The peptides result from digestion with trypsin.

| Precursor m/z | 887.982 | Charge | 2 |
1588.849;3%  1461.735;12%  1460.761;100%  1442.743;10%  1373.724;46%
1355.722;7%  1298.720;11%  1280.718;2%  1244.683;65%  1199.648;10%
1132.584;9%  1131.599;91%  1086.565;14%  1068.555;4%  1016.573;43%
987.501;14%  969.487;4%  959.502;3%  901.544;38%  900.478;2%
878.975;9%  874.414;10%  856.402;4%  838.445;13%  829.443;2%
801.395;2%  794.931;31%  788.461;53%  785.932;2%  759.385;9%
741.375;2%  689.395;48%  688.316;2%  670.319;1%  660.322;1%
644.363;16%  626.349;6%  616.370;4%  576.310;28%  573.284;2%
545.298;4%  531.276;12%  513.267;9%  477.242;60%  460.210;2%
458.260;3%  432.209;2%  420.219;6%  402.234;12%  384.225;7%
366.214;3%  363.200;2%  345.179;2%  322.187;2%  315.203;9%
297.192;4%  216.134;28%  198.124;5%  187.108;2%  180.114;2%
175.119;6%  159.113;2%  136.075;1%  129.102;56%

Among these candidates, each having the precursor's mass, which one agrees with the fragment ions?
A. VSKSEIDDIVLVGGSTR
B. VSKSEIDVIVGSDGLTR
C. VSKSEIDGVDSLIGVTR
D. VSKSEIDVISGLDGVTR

VSKSEIDDIVLVGGSTR, candidate A. Matches (b and y ions) = 27 for A, 15 for B, 15 for C and 15 for D.

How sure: very high, 99%
Matched peaks: 175.119 y1 +R | 363.200 y3 +ST | 420.219 y4 +G | 477.242 y5 +G | 576.310 y6 +V | 689.395 y7 +L | 788.461 y8 +V | 901.544 y9 +I | 1016.573 y10 +D | 1131.599 y11 +D | 1244.683 y12 +I | 1373.724 y13 +E | 1460.761 y14 +S | 1588.849 y15 +K | 794.931 y15^2 | 838.445 y16^2 +S | 187.108 b2 +VS | 315.203 b3 +K | 402.234 b4 +S | 531.276 b5 +E | 644.363 b6 +I | 759.385 b7 +D | 874.414 b8 +D | 987.501 b9 +I | 1086.565 b10 +V | 1199.648 b11 +L | 1298.720 b12 +V | 460.210 y5-17 | 1442.743 y14-18 | 785.932 y15-18^2 | 829.443 y16-18^2 | 297.192 b3-18 | 384.225 b4-18 | 513.267 b5-18 | 626.349 b6-18 | 741.375 b7-18 | 856.402 b8-18 | 969.487 b9-18 | 1068.555 b10-18 | 1280.718 b12-18 | 159.113 a2 | 616.370 a6 | 959.502 a9 | 878.975 p-18^2 | 198.124 int. SK-18 | 216.134 int. SK | 345.179 int. KSE | 432.209 int. SKSE | 458.260 int. KSEI